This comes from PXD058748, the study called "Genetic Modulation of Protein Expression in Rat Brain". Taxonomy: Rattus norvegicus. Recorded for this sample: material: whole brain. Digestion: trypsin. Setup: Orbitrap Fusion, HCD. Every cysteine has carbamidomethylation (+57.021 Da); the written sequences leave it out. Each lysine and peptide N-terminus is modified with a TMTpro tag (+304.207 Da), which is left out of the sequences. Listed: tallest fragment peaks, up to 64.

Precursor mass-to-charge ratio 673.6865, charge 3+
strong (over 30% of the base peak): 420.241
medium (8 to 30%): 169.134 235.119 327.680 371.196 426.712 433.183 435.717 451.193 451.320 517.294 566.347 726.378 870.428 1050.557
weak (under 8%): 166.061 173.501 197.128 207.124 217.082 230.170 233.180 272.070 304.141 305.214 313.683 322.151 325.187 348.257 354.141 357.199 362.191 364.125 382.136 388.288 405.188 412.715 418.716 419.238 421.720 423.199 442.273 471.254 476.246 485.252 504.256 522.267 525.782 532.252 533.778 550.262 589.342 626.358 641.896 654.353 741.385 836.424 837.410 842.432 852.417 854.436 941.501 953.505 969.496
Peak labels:
int VP-CO	169.134
int VP	197.128
int PH-CO	207.124
int SE	217.082
int PH	235.119
int PHS-H2O	304.141
intact tag	305.214
int PHS	322.151
int PVQ	325.187
b3++	327.680
int HSE	354.141
b4-H2O++	362.191
b4++	371.196
y4-H2O++	418.716
b1+	420.241
b5-H2O++	426.712
b5++	435.717
int PHSE	451.193
y1+	451.320
b6-H2O++	476.246
b6++	485.252
b2+	517.294
y6++	525.782
b7++	533.778
int PHSEV	550.262
y2+	566.347
a3+	626.358
b3+	654.353
y3+	726.378
b4+	741.385
y4-H2O+	836.424
y4-NH3+	837.410
a5+	842.432
b5-H2O+	852.417
y4+	854.436
b5+	870.428
a6+	941.501
y5+	953.505
b6+	969.496
y6+	1050.557
Shortlist:
1. DPHSEVPVQCDK - 99%
Calculated mass: 2018.0388 Da
Precursor error: -0.6 ppm
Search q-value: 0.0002
Protein match: Protocadherin Fat 2 (Fat2, O88277)
Residues: 661-672
Species: Rattus norvegicus
Observed mass: 2018.038 Da
Residues whose order the peaks leave open: none